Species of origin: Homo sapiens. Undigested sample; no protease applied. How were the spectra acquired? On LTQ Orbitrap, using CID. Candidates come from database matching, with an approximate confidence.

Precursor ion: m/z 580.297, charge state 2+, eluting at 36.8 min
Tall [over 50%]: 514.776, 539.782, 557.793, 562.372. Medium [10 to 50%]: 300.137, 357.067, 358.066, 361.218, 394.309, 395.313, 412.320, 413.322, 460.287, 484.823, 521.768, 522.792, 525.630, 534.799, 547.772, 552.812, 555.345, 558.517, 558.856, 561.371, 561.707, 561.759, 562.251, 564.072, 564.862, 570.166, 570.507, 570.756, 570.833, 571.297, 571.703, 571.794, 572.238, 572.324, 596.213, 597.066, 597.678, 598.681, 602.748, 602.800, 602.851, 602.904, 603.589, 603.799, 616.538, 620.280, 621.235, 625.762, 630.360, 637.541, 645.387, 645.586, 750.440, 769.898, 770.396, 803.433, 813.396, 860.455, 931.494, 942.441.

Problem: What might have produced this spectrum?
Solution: MPAGSQQVSVR [99%]

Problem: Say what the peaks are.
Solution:
* 300.137 = b3
* 361.218 = y3
* 460.287 = y4
* 514.776 = y10^2
* 571.297 = precursor-H2O^2
* 803.433 = y7
* 860.455 = y8
* 931.494 = y9

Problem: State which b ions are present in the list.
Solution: b3.

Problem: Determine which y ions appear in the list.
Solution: y3, y4, y7, y8, y9 and y10.